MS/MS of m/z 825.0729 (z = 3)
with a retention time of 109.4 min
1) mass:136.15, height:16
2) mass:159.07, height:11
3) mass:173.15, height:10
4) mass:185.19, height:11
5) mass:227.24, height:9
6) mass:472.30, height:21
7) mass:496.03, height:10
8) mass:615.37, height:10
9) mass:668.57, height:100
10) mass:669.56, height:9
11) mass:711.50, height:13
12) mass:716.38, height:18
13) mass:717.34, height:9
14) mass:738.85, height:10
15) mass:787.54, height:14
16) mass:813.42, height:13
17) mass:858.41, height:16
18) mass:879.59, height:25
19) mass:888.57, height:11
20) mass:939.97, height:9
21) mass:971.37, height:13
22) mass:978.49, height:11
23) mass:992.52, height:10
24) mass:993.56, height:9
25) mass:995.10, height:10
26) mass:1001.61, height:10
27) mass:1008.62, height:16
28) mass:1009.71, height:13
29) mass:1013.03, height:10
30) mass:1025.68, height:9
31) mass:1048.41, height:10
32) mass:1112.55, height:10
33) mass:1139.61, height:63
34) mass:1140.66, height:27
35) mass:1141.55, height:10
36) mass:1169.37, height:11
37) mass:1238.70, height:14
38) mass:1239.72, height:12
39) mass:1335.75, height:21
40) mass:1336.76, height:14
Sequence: NAGATCYMNSVIQQLYMIPSIR
Probability correct: 90%
Lower-ranked matches: none in contention
Molecular formula: C107H173N29O32S3 | Intensity explained: 36% | Bond coverage: 5 of 21 | Observed mass: 2472.197 Da | Order not shown by the fragments: N1-C6, Y7-V11, I12-Q14, L15-Y16, M17-I18, P19-R22
Interpreted peaks: 136.15 (imm. Y) | 472.30 (y(4)) | 668.57 (b(13)-H2O++) | 716.38 (y(6)) | 717.34 (y(6) iso1) | 879.59 (y(7) or b(16)++) | 978.49 (y(16)++) | 992.52 (y(8)) | 1001.61 (b(18)++) | 1112.55 (b(11))

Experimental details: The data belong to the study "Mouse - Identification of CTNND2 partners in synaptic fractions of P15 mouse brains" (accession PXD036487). The sample analysed here came from Mus musculus. Brain subcellular fractionation gave CHAPS-solubilised synaptic membranes; co-IP used anti-CTNND2 or IgG cross-linked to protein G magnetic beads; on-bead trypsin/LysC digestion; C18 StageTip desalting; LC-MS/MS on an Orbitrap Fusion. Sample conditions: strain: Swiss; material: brain synaptic membrane fraction; time: postnatal day 15. Peptides were generated by digestion with trypsin. Acquisition: HCD on Orbitrap Fusion. Fragment masses are of low resolution, good to about 0.5 m/z.